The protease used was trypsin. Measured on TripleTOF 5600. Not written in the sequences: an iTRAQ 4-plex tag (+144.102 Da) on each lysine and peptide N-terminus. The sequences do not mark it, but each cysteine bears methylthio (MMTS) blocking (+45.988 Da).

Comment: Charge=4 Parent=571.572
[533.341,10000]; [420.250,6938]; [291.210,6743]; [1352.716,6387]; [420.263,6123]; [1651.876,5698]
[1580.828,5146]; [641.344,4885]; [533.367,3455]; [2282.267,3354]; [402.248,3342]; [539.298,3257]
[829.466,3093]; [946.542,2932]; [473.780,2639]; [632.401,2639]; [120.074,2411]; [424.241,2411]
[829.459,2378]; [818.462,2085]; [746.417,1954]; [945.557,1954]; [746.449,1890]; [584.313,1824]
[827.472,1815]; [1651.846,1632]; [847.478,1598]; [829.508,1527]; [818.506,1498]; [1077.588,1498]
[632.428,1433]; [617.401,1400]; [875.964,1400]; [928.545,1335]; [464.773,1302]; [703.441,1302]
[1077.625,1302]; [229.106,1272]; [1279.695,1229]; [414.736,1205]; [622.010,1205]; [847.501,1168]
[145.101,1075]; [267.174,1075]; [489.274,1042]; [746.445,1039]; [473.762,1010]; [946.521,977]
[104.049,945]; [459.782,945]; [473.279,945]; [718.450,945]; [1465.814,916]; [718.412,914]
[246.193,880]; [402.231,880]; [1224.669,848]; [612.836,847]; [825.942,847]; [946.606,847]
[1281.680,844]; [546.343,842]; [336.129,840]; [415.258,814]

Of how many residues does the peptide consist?
Its length is 17 residues.

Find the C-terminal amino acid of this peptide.
Lysine, i.e. K.

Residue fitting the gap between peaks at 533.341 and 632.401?
A residue mass of 99.068, that of valine (V), matches the observed gap of 99.060.

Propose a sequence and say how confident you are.
  KEAETVMFGAIDAVLEK (confidence 99%)

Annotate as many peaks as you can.
291.210 is y1 | 420.263 is y2 | 533.341 is y3 | 267.174 is y3^2 | 632.401 is y4 | 703.441 is y5 | 818.462 is y6 | 546.343 is b2 | 746.417 is b4 | 847.478 is b5 | 424.241 is b5^2 | 946.542 is b6 | 473.780 is b6^2 | 1077.588 is b7 | 539.298 is b7^2 | 1224.669 is b8 | 612.836 is b8^2 | 1281.680 is b9 | 641.344 is b9^2 | 1352.716 is b10 | 1465.814 is b11 | 1580.828 is b12 | 1651.846 is b13 | 875.964 is b14^2 | 402.248 is y2-H2O | 829.466 is b5-H2O | 928.545 is b6-H2O | 464.773 is b6-H2O^2

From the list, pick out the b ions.
b2, b4, b5, b6, b7, b8, b9, b10, b11, b12, b13 and b14.

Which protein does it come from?
3-ketoacyl-CoA synthase 20 (KCS20, Q9FG87), residues 183 to 199; number of other genes with the same peptide: 5.

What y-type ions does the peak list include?
y1, y2, y3, y4, y5 and y6.